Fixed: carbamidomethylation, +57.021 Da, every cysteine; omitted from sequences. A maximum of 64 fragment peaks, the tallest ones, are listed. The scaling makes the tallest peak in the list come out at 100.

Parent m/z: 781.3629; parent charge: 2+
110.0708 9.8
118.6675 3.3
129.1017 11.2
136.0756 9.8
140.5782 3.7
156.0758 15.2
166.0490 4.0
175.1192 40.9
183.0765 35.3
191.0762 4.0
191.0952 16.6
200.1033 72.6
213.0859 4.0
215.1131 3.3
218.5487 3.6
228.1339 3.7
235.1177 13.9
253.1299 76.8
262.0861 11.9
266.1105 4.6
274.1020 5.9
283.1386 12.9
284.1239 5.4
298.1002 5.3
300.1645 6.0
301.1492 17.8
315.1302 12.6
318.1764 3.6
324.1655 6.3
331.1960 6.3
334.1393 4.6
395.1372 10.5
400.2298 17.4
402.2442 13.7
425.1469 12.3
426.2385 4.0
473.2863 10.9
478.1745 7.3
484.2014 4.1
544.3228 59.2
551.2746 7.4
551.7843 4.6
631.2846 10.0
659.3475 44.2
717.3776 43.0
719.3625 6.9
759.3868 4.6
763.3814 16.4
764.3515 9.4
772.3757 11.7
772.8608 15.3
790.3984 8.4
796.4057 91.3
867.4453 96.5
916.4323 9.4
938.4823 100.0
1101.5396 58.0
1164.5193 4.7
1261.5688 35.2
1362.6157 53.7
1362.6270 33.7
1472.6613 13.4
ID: AQTCYAAHDAAGAVR, probability 0.99
Modified residues: only the fixed ones
Monoisotopic mass: 1560.7103 Da
Explained intensity: 67%
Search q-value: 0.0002
Protein match: OtcR (otcR, A0A0C5CMX1)
Residues: 114-128
Observed mass: 1560.711 Da
Annotation: 110.0708 = H immonium, 136.0756 = Y immonium, 175.1192 = y1, 183.0765 = b2-NH3, 200.1033 = b2, 228.1339 = internal GAV, 262.0861 = internal TC, 283.1386 = b3-H2O, 284.1239 = b3-NH3, 301.1492 = b3, 315.1302 = internal DAAG, 395.1372 = internal CYA, 402.2442 = y4, 425.1469 = internal TCY, 473.2863 = y5, 544.3228 = y6, 551.2746 = y11++, 631.2846 = y12++, 659.3475 = y7, 772.8608 = precursor-NH3++, 796.4057 = y8, 867.4453 = y9, 938.4823 = y10, 1101.5396 = y11, 1261.5688 = y12, 1362.6270 = y13, 1472.6613 = y14-H2O

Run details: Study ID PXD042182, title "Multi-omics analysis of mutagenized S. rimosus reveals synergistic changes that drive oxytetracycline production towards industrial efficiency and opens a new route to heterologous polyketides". The sample was obtained from Streptomyces rimosus subsp. rimosus. The peptides result from digestion with trypsin. Measured on Q Exactive HF. The software merged each recognised isotope cluster into one peak at charge 1.